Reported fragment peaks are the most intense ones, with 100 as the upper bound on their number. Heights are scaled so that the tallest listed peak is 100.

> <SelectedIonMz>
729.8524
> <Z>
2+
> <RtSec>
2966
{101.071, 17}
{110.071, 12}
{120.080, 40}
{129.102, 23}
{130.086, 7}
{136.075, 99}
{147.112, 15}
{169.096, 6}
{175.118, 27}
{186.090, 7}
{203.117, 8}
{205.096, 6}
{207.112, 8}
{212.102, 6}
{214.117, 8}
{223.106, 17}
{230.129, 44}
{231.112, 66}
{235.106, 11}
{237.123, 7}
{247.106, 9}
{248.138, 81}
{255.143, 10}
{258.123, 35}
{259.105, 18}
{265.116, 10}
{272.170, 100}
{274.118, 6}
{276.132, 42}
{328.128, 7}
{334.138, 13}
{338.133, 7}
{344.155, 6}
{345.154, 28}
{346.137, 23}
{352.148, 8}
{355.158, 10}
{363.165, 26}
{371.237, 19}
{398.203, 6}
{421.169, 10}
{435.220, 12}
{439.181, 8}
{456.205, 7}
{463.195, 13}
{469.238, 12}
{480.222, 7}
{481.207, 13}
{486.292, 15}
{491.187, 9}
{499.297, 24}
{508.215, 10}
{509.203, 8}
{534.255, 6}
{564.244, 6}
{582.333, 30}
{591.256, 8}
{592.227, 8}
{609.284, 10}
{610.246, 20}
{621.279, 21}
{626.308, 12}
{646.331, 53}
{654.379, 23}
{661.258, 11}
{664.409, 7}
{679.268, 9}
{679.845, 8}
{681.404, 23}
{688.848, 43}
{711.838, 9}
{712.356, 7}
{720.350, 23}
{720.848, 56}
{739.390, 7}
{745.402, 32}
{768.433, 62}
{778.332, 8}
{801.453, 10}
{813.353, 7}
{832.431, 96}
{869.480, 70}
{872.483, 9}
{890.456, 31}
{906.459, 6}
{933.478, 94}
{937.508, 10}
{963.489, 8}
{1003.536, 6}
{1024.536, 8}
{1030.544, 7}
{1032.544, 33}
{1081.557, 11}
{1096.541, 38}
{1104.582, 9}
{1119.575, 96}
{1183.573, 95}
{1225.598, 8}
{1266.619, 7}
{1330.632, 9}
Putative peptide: QFSYTSVM[Oxidation]QVPR
Estimated confidence: confident
Molecular formula: C64H99N17O20S; Theoretical neutral mass: 1457.6973 Da; Precursor error: -4.8 ppm; Intensity explained: 67%; Bonds covered: 11 of 11; Precursor neutral mass: 1457.690 Da
Assignments: 101.071 (a1) | 120.080 (imm. F) | 136.075 (imm. Y) | 175.118 (y1) | 207.112 (internal FS-CO) | 235.106 (internal FS) | 237.123 (internal YT-CO) | 247.106 (internal YT-H2O) | 248.138 (a2) | 255.143 (y2-NH3) | 258.123 (b2-H2O) | 259.105 (b2-NH3) | 265.116 (internal YT) | 272.170 (y2) | 276.132 (b2) | 334.138 (internal SYT-H2O) | 345.154 (b3-H2O) | 346.137 (b3-NH3) | 352.148 (internal SYT) | 363.165 (b3) | 371.237 (y3) | 439.181 (internal SYTS) | 499.297 (y4) | 508.215 (b4-H2O) | 509.203 (b4-NH3) | 582.333 (y5-CH4SO) | 610.246 (b5-NH3) | 646.331 (y5) | 681.404 (y6-CH4SO) | 720.848 (precursor-H2O^2) | 745.402 (y6) | 768.433 (y7-CH4SO) | 832.431 (y7) | 869.480 (y8-CH4SO) | 933.478 (y8) | 1032.544 (y9-CH4SO) | 1096.541 (y9) | 1119.575 (y10-CH4SO) | 1183.573 (y10) | 1330.632 (y11)

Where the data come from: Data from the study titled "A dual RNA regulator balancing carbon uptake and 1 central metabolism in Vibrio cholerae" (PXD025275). organism=Vibrio cholerae O1 biovar El Tor str. N16961. Experimental condition: material: cell lysate immunoprecipitate; genotype: wild type with SPA-tagged vcdP over-expression plasmid; treatment: anti-FLAG pull-down; medium: LB; time: mid-log phase. The digesting enzyme was trypsin. Acquisition details: instrument Q Exactive Plus, fragmentation HCD.